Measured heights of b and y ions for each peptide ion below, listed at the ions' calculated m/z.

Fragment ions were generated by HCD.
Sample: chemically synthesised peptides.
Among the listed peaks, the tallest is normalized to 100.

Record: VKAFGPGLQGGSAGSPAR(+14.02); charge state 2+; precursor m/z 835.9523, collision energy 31
189.135 13 y1
228.171 23 b2
299.208 16 b3
357.224 14 y3
444.257 6 y4
446.276 5 b4
501.278 12 y5
503.298 13 b5
572.315 12 y6
584.807 43 y13++
613.318 47 y14++
659.347 9 y7
686.852 21 y15++
716.369 14 y8
722.371 16 y16++
770.456 13 b8
773.390 76 y9
786.418 47 y17++
898.515 13 b9
901.449 73 y10
1014.533 16 y11
1071.554 18 y12
1168.607 89 y13
1225.628 100 y14
1372.697 31 y15
1443.734 32 y16

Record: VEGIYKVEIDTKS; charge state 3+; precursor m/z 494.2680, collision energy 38
106.050 7 y1
229.118 100 b2
234.145 49 y2
286.140 27 b3
335.193 50 y3
399.224 4 b4
450.219 21 y4
460.258 6 y8++
541.790 6 y9++
563.304 13 y5
626.843 3 y11++
690.382 22 b6
692.346 12 y6
791.415 19 y7
918.493 6 b8
919.509 14 y8
1082.573 6 y9

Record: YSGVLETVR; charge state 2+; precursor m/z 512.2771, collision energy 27
175.119 4 y1
251.103 40 b2
274.187 2 y2
308.124 16 b3
309.184 4 y5++
375.235 12 y3
407.193 12 b4
430.745 2 y8++
504.278 31 y4
520.277 2 b5
617.362 94 y5
716.430 11 y6
773.452 100 y7
860.484 54 y8

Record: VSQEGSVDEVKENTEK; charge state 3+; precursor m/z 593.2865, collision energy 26
147.113 3 y1
187.108 19 b2
315.166 3 b3
374.695 1 y6++
424.230 3 y7++
444.209 5 b4
488.751 3 y8++
491.246 2 y4
546.264 8 y9++
595.799 10 y10++
620.289 4 y5
639.315 8 y11++
667.825 73 y12++
732.347 79 y13++
748.384 5 y6
796.376 49 y14++
839.892 100 y15++
847.452 3 y7
976.495 2 y8
1091.521 4 y9
1334.643 1 y12

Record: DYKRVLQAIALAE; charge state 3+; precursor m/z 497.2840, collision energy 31
148.060 100 y1
219.098 43 y2
279.098 5 b2
332.182 2 y3
452.256 3 b7++
487.775 32 b8++
516.303 1 y5
544.317 32 b9++
563.294 2 b4
579.835 61 b10++
636.377 9 b11++
662.362 2 b5
671.896 2 b12++
775.446 4 b6
903.505 5 b7
974.542 10 b8
1087.626 4 b9
1158.663 13 b10